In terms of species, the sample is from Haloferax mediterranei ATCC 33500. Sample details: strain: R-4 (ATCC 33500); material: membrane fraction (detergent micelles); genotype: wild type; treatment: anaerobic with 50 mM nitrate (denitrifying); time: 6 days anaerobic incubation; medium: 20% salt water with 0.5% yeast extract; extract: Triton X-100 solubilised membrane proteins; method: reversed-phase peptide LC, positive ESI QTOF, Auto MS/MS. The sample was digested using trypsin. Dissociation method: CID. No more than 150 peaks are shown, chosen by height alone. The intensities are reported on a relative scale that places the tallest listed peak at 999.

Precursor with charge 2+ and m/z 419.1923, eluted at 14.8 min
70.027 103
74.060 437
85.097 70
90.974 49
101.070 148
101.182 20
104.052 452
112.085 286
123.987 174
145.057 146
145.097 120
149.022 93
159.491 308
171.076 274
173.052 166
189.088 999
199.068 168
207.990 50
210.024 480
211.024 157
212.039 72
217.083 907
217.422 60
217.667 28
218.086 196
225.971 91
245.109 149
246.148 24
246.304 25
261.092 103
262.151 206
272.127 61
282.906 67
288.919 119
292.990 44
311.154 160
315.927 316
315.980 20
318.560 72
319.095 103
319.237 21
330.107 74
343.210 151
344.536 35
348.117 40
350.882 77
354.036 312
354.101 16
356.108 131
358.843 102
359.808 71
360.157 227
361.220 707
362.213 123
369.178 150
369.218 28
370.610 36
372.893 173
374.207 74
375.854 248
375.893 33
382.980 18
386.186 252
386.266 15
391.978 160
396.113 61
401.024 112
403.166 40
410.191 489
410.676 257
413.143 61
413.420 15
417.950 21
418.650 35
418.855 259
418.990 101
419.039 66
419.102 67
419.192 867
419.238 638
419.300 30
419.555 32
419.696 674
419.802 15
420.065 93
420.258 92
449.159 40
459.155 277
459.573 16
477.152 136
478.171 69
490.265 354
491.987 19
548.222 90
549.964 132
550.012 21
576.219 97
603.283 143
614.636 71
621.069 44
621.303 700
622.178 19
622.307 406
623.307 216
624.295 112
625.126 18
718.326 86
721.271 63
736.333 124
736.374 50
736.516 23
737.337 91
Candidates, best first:
  TDMEVSR (near certain)
Mods: none
Error: +0.3 ppm
Explained intensity: 48%
Backbone bonds with an ion: 5 of 6
Fragment matches:
74.060 → a(1)
104.052 → Imm-M
189.088 → a(2)
199.068 → b(2)-H2O
217.083 → b(2)
218.086 → b(2) isotope
261.092 → int ME
262.151 → y(2)
311.154 → y(5) 2+
330.107 → b(3)-H2O
343.210 → y(3)-H2O
348.117 → b(3)
360.157 → y(6)-NH3 2+
361.220 → y(3)
410.191 → prec-H2O 2+
410.676 → prec-NH3 2+
419.192 → prec 2+
459.155 → b(4)-H2O
490.265 → y(4)
603.283 → y(5)-H2O
621.303 → y(5)
622.307 → y(5) isotope
623.307 → y(5) 2nd isotope
718.326 → y(6)-H2O
736.333 → y(6)
737.337 → y(6) isotope